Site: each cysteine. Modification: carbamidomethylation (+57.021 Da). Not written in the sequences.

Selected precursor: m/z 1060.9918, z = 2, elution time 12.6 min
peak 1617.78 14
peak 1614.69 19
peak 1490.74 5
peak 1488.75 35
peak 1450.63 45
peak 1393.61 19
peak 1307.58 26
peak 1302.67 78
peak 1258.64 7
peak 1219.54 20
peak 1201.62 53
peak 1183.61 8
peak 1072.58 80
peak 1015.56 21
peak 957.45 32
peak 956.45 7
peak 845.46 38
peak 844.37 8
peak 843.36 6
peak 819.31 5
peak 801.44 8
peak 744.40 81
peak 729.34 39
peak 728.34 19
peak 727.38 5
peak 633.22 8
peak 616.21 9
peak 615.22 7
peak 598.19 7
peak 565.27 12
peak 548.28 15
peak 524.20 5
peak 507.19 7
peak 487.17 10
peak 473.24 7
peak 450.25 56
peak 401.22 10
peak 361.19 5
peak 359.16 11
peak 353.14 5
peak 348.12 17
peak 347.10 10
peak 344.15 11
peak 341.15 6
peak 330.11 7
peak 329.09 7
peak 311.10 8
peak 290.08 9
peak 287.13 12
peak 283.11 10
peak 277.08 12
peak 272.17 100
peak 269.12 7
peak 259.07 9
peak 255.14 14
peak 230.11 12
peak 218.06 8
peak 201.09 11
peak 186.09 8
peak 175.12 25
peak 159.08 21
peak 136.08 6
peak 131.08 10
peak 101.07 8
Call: TGQGCEWTEGGITPVFEPR
How sure: near certain
Mods: only the fixed ones
Chemical formula: C92H137N25O31S
Explained intensity: 61%
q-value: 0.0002
Precursor neutral mass: 2119.969 Da
Peak annotations: 272.17: y2, 744.40: y6, 1072.58: y10, 1302.67: y12, 1201.62: y11, 845.46: y7, 1488.75: y13, 175.12: y1, 159.08: b2, 1015.56: y9, 548.28: y4, 1617.78: y14, 255.14: y2-NH3, 287.13: b3, 344.15: b4, 401.22: y3, 347.10: int GCE, 131.08: a2, 487.17: b5-NH3, 616.21: b6-NH3, 290.08: int CE, 186.09: int GQ, 101.07: imm(Q), 218.06: int GC, 633.22: b6, 1183.61: y11-H2O, 329.09: int GCE-H2O, 473.24: int PVFE, 269.12: b3-H2O, 615.22: b6-H2O, 819.31: b7, 727.38: y6-NH3

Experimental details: Digestion of the proteins employed trypsin. The instrument in this experiment was Orbitrap Fusion Lumos.